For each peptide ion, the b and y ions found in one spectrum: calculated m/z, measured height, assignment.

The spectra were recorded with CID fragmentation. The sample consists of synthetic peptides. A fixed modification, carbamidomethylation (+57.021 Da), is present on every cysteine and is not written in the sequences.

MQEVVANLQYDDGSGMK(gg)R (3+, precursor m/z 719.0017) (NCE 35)
260.106 (17.00) = b2
303.163 (1.00) = y4 2+
346.679 (2.00) = y5 2+
375.190 (4.00) = y6 2+
389.149 (15.00) = b3
417.257 (6.00) = y2
432.703 (3.00) = y7 2+
488.217 (13.00) = b4
490.217 (4.00) = y8 2+
548.297 (4.00) = y3
571.748 (21.00) = y9 2+
587.286 (16.00) = b5
605.319 (18.99) = y4
635.778 (12.00) = y10 2+
658.323 (8.00) = b6
692.351 (21.00) = y5
749.372 (30.00) = y6
772.366 (6.00) = b7
784.860 (43.99) = y13 2+
834.394 (58.01) = y14 2+
864.399 (11.00) = y7
883.928 (43.99) = y15 2+
885.450 (9.00) = b8
948.449 (100.00) = y16 2+
979.426 (12.00) = y8
990.943 (4.00) = b17 2+
1012.479 (18.01) = y17 2+
1013.508 (12.00) = b9
1142.490 (13.00) = y9
1176.572 (5.00) = b10
1270.548 (4.00) = y10
1291.599 (1.00) = b11
1383.632 (1.00) = y11
1497.675 (1.00) = y12

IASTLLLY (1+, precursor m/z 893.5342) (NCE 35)
295.165 (3.00) = y2
373.208 (4.00) = b4
408.249 (2.00) = y3
486.292 (24.00) = b5
521.333 (3.00) = y4
599.376 (74.02) = b6
622.381 (1.00) = y5
709.413 (5.00) = y6
712.460 (100.00) = b7
780.450 (2.00) = y7

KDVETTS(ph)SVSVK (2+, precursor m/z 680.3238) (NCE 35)
244.129 (37.01) = b2
246.181 (20.00) = y2
333.213 (100.00) = y3
337.671 (6.00) = b6 2+
343.198 (37.01) = b3
343.660 (8.00) = y6 2+
394.184 (1.00) = y7 2+
432.282 (14.00) = y4
444.707 (3.00) = y8 2+
464.687 (2.00) = b8 2+
472.240 (62.01) = b4
509.229 (9.00) = y9 2+
519.314 (93.99) = y5
558.763 (24.00) = y10 2+
573.288 (43.99) = b5
607.271 (18.01) = b11 2+
616.276 (20.00) = y11 2+
674.336 (6.00) = b6
686.312 (7.00) = y6
787.360 (8.00) = y7
841.334 (8.00) = b7
888.407 (89.01) = y8
928.366 (9.00) = b8
1017.450 (22.00) = y9
1027.434 (35.01) = b9
1114.466 (11.00) = b10
1116.518 (58.98) = y10
1213.535 (68.02) = b11
1231.545 (89.99) = y11

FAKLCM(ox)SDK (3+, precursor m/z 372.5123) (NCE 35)
147.113 (5.00) = y1
175.090 (2.00) = y3 2+
219.113 (10.00) = b2
262.140 (2.00) = y2
310.665 (3.00) = b5 2+
328.623 (3.00) = y5 2+
347.208 (1.00) = b3
349.172 (6.00) = y3
384.183 (2.00) = b6 2+
385.165 (1.00) = y6 2+
427.699 (4.00) = b7 2+
449.212 (60.01) = y7 2+
460.292 (2.00) = b4
484.731 (100.00) = y8 2+
485.212 (81.01) = b8 2+
496.207 (3.00) = y4
620.323 (1.00) = b5
656.238 (1.00) = y5
769.322 (4.00) = y6

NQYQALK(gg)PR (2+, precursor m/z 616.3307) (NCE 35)
175.119 (3.00) = y1
243.109 (45.00) = b2
272.172 (100.00) = y2
314.200 (1.00) = y4 2+
406.172 (29.00) = b3
480.749 (5.00) = b7 2+
495.280 (4.00) = y7 2+
514.310 (77.00) = y3
529.275 (5.00) = b8 2+
534.231 (16.00) = b4
559.309 (30.00) = y8 2+
605.268 (14.00) = b5
627.394 (32.01) = y4
698.431 (46.00) = y5
718.352 (33.01) = b6
826.489 (39.99) = y6
960.490 (89.99) = b7
989.553 (39.99) = y7
1057.542 (4.00) = b8

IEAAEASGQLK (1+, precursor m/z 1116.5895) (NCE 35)
385.208 (2.00) = b4
388.255 (3.00) = y3
445.277 (18.01) = y4
514.251 (12.00) = b5
532.309 (43.99) = y5
585.288 (11.00) = b6
603.346 (54.00) = y6
672.320 (5.00) = b7
729.341 (8.00) = b8
732.389 (22.00) = y7
803.426 (24.00) = y8
857.400 (47.00) = b9
874.463 (100.00) = y9
970.484 (45.00) = b10
1003.505 (8.00) = y10

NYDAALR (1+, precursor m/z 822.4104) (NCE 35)
278.114 (2.00) = b2
288.203 (3.00) = y2
359.240 (1.00) = y3
393.140 (5.00) = b3
430.277 (100.00) = y4
464.178 (3.00) = b4
535.215 (10.00) = b5
545.304 (14.00) = y5
648.299 (3.00) = b6
708.367 (2.00) = y6